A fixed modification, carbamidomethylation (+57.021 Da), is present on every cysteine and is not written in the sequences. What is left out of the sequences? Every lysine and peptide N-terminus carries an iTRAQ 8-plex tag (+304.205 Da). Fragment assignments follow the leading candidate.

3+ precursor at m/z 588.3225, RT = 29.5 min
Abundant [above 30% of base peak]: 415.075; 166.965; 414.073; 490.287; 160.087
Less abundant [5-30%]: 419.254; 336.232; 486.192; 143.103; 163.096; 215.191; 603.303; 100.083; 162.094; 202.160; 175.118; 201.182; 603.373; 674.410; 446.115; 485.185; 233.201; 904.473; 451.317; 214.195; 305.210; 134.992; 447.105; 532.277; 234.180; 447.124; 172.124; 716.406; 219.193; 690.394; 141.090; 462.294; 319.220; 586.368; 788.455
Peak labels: y1 at 175.118; cleaved tag at 305.210; b1 at 419.254; a2 at 462.294; b2 at 490.287; y4 at 532.277; y5 at 603.303; b3 at 603.373; b4 at 674.410; y6 at 716.406; b5 at 788.455; y8 at 904.473
Candidate peptides:
* NAIANASTLAEVER (confidence 0.99)
PTMs: only the fixed ones
Chemical formula: C67[13C]7H127N22[15N]O26
Precursor mass error: -4.0 ppm
Cleavages seen: 10 of 13
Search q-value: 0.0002
Source protein: U2 small nuclear ribonucleoprotein A' (Snrpa1, P57784)
Organism: Mus musculus
Precursor neutral mass: 1761.946 Da

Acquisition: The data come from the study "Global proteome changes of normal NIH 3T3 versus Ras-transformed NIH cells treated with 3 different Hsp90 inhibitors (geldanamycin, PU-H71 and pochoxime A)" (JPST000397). Biological source: Mus musculus. Conditions of this sample: material: cultured fibroblast cells; time: 24 h treatment; medium: DMEM with 10% fetal bovine serum; mixed in run: normal NIH-3T3 and Ras-transformed NIH-3T3 cells treated with vehicle (DMSO), geldanamycin, PU-H71 or pochoxime A. Protein cleavage by trypsin. What were the spectra measured on? TripleTOF 5600.